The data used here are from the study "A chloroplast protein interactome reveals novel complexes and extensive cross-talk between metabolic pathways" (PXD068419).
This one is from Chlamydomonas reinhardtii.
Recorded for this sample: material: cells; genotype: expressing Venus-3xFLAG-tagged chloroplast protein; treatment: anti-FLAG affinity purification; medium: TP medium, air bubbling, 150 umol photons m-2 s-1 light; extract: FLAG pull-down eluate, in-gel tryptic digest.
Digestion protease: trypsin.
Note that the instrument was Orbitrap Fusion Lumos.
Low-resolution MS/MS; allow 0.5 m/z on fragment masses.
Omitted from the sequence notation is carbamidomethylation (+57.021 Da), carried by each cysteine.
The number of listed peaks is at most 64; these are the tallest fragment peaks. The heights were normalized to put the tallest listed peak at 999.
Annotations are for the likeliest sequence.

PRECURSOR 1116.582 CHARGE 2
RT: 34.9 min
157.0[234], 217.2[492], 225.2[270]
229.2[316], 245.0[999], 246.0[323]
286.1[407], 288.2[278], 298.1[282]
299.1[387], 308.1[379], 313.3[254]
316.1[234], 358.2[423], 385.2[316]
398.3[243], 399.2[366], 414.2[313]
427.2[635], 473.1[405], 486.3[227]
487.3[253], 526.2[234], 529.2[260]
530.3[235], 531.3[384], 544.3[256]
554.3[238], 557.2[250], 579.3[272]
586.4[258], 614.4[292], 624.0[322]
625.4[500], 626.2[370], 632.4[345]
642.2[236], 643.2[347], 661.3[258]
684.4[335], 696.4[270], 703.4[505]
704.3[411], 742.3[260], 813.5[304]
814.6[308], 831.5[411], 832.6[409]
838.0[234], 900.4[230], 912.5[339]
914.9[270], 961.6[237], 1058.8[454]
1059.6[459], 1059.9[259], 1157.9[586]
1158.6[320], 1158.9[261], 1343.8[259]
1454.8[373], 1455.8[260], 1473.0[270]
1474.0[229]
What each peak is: 531.3 [y5]; 632.4 [y6 +T]; 703.4 [y7 +A]; 831.5 [y8 +K]; 1058.8 [y11 +GAV]; 1157.9 [y12 +V]; 579.3 [y12^2]; 1343.8 [y14 +SV]; 1473.0 [y15 +E]; 245.0 [b2 +DE]; 358.2 [b3 +L]; 473.1 [b4 +D]; 661.3 [b6 +ST]; 614.4 [y6-H2O]; 643.2 [b6-H2O]; 742.3 [b7-H2O]; 217.2 [a2]; 1474.0 [y15 isotope]
Rank 1: DELDSTVESVVGAVKATGEVVK (confidence 0.99)
Theoretical neutral mass: 2231.1533 Da
Neutral mass: 2231.149 Da
Order not shown by the fragments: D1-E2, S5-T6, S9-V10, G12-V14, G18-K22